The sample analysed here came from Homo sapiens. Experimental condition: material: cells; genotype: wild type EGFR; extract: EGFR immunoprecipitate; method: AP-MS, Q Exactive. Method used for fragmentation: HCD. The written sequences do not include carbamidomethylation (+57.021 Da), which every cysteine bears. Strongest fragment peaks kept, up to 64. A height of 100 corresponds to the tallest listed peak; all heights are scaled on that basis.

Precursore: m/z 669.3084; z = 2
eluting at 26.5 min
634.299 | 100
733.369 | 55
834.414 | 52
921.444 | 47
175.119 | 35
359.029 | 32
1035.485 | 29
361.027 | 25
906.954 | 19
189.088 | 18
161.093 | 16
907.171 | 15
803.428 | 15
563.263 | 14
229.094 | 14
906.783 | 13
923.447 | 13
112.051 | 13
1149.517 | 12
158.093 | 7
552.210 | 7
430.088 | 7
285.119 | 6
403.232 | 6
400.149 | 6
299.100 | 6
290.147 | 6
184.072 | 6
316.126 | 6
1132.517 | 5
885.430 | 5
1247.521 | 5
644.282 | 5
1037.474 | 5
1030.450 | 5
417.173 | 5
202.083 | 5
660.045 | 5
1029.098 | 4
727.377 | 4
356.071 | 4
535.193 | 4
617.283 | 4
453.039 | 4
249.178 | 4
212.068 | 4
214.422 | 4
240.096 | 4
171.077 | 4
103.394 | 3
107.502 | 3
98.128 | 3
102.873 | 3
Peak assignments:
m/z 175.12: y1
m/z 290.15: y2
m/z 403.23: y3
m/z 563.26: y4
m/z 634.30: y5
m/z 733.37: y6
m/z 834.41: y7
m/z 921.44: y8
m/z 1035.49: y9
m/z 1149.52: y10
m/z 189.09: b2
m/z 417.17: b4
m/z 158.09: y1-NH3
m/z 617.28: y5-NH3
m/z 1132.52: y10-NH3
m/z 171.08: b2-H2O
m/z 285.12: b3-H2O
m/z 400.15: b4-NH3
m/z 1030.45: b10-H2O
m/z 161.09: a2
m/z 184.07: int. SN-H2O
m/z 202.08: int. SN
m/z 229.09: int. NN
m/z 316.13: int. SNN
First choice: TSNNSTVACIDR 99%
Modifications: only the fixed ones
Mass error: -1.4 ppm
Share of listed intensity explained: 66%
Bonds covered: 10 of 11
From protein: Epidermal growth factor receptor (EGFR, P00533)
Organism: Homo sapiens
Neutral mass: 1336.602 Da
Order not fixed by the main ion series: T1-S2